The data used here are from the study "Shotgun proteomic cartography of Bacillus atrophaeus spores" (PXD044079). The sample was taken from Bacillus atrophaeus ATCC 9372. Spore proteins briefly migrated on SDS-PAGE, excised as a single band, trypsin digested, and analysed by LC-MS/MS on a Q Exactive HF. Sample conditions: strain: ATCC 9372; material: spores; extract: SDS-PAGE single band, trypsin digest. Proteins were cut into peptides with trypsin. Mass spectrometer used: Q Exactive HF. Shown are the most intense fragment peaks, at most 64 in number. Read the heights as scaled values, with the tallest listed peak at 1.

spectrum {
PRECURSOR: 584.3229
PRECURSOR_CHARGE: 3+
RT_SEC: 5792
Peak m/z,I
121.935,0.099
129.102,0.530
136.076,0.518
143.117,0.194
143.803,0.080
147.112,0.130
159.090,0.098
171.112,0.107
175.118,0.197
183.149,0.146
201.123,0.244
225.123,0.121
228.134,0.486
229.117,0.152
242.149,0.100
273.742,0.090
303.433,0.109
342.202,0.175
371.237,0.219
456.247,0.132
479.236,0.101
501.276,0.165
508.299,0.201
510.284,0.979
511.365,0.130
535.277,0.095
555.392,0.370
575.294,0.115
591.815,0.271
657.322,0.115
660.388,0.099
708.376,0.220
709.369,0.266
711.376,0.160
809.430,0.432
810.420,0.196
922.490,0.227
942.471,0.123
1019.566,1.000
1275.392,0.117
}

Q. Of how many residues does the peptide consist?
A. 16 residues.

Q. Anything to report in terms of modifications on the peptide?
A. No, nothing to report.

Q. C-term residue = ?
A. Arginine (R).

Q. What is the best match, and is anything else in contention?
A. GGIIDIYPLTAEHPVR
ID confidence: near certain

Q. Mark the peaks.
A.
175.118 y1
371.237 y3
508.299 y4
708.376 y6
809.430 y7
1019.566 y9
510.284 y9²⁺
591.815 y10²⁺
228.134 b3
456.247 b5
501.276 y9-H2O²⁺
143.117 GI-CO internal
171.112 GI internal
201.123 ID-CO internal
229.117 ID internal
342.202 IID internal
136.076 imm(Y)

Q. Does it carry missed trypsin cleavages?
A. Zero missed sites.

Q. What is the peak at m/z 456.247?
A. Identity of m/z 456.247: b5 - the first 5 residues (GGIID), charge 1+.

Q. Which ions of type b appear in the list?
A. b3 and b5.

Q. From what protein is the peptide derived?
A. Transcription-repair-coupling factor (mfd, A0ABN3ZH94), residues 178 to 193.